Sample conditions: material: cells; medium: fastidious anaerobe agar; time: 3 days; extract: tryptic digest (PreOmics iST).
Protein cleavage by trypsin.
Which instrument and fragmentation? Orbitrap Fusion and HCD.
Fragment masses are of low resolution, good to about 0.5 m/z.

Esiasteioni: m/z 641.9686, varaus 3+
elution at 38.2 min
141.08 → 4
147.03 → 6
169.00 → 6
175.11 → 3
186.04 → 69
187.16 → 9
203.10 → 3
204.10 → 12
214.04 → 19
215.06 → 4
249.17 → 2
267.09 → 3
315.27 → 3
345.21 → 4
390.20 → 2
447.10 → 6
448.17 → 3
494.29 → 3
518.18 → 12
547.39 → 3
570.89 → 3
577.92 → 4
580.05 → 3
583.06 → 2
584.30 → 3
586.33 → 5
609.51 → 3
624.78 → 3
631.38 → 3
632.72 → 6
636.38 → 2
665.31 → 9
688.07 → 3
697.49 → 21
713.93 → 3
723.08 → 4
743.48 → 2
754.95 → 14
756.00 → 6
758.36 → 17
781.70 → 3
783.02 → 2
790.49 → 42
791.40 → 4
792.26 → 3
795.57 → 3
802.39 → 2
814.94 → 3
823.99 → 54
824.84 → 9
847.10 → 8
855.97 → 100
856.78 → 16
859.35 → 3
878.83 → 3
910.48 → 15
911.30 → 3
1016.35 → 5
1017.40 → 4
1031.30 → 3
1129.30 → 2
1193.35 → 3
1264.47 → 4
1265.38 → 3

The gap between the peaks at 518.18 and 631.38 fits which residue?
Spacing 113.20 -> leucine or isoleucine (L/I), residue mass 113.08.

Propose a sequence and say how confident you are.
* NVMADTQM[Oxidation]RETIAGGEGK: near certain

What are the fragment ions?
y1 (147.03), a2 or y2-H2O (186.04), y2 (204.10), b2 (214.04), b3 (345.21), y4 (390.20), y5 (447.10), y6 (518.18), y7 (631.38), y13++ (697.49), y14++ (754.95), y15++ (790.49), y16++ (855.97)

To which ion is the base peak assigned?
m/z 855.97 is y16++: the last 16 residues (MADTQMRETIAGGEGK), charge 2+.